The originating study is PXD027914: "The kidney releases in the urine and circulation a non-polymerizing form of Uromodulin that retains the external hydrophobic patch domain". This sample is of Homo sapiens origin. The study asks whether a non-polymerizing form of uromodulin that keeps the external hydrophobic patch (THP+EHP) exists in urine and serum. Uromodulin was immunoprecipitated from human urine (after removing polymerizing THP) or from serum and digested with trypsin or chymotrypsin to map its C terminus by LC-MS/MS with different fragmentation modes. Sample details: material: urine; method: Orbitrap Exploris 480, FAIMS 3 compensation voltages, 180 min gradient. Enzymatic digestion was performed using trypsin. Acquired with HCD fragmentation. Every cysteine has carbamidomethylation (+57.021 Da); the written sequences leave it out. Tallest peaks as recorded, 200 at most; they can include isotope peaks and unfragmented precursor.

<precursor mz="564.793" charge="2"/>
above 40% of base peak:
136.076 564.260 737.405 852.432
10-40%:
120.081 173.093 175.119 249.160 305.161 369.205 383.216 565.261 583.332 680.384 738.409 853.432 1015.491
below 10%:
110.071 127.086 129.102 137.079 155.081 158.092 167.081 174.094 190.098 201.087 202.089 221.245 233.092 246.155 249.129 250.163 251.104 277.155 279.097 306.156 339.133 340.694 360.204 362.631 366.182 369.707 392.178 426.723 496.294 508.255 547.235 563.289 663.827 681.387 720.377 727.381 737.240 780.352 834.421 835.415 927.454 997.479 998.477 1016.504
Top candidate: IYDGPSIHAR
Assignment confidence: firm
Modifications: none | Molecular formula: C50H77N15O15 | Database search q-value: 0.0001 | Protein match: Cubilin (CUBN, O60494) | Location: 1912-1921 | Order not shown by the fragments: none
Matched peaks: imm. H = 110.071, internal-GP-CO = 127.086, imm. Y = 136.076, imm. Y isotope = 137.079, internal-GP = 155.081, y1-NH3 = 158.092, y1 = 175.119, y2 = 246.155, a2 = 249.160, a2 isotope = 250.163, internal-YD-CO = 251.104, b2 = 277.155, internal-YD = 279.097, y6^2 = 340.694, y7-H2O^2 = 360.204, y3-NH3 = 366.182, y7^2 = 369.205, y7^2 isotope = 369.707, y3 = 383.216, b3 = 392.178, y8^2 = 426.723, y4 = 496.294, y9^2 = 508.255, y5 = 583.332, y6 = 680.384, y6 isotope = 681.387, y7-NH3 = 720.377, y7 = 737.405, y7 isotope = 738.409, y8-H2O = 834.421, y8-NH3 = 835.415, y8 = 852.432, y8 isotope = 853.432, y9-H2O = 997.479, y9-NH3 = 998.477, y9 = 1015.491